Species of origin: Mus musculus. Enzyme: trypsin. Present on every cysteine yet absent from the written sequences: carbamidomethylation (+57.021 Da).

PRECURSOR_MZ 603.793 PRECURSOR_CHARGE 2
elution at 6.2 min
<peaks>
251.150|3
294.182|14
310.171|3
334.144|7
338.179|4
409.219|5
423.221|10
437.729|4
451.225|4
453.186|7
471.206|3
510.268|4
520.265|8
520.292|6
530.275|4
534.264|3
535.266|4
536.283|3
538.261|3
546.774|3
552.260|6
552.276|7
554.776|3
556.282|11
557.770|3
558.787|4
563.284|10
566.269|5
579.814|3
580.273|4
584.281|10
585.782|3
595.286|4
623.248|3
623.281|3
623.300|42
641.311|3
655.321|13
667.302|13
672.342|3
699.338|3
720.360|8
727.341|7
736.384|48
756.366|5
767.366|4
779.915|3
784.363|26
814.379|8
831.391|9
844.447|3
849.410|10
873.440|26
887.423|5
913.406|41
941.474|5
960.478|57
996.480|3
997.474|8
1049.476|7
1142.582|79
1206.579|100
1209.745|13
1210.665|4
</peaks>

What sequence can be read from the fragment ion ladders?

The precursor's neutral mass is 1205.571 Da, given m/z 603.793 and charge 2+.

Series: y; read from: C-terminus; start: water plus a proton (19.018):
y2 294.182: +275.164 = possibly F + K
y3 423.221: +129.039 = E
y4 552.260: +129.039 = E
y5 623.300: +71.040 = A
y6 736.384: +113.084 = L/I
y7 873.440: +137.056 = H
y8 960.478: +87.038 = S
From the final y ion to the full peptide (MH+): 246.10 = possibly M(+15.99) + V

The b ladder begins at 1.007 (a proton) and is read from the N-terminus:
b? 334.144: +333.137 = possibly F + W
b? 471.206: +137.062 = H
b? 584.281: +113.075 = L/I
b? 655.321: +71.040 = A
b? 784.363: +129.042 = E
b? 913.406: +129.043 = E
Subtract the last b ion from the whole peptide (MH+, less water): 275.16 = possibly F + K

What the steps support is [gap 246.10]SHLAEE[gap 275.164]; they leave the rest open. I and L are not distinguished.

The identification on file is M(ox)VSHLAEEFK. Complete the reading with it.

246.10 = M(ox)V (calculated 246.104)
275.164 = FK (calculated 275.163)
The peptide's calculated mass is 1205.575 Da.

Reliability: 0.99
Annotation:
  1206.58 precursor
  960.48 y8
  736.38 y6
  623.30 y5
  913.41 b8
  784.36 b7
  873.44 y7
  294.18 y2
  655.32 b6
  584.28 b5
  423.22 y3
  849.41 b8-CH4SO
  720.36 b7-CH4SO
  334.14 b3
  453.19 b4-H2O
  552.26 y4
  566.27 b5-H2O
  756.37 a7
  409.22 int(SHLA)
  338.18 int(SHL)
  530.28 y9 2+
  595.29 precursor-NH3 2+
  451.23 int(HLAE)
  471.21 b4
  996.48 b9-CH4SO
  534.26 y4-H2O
  251.15 int(HL)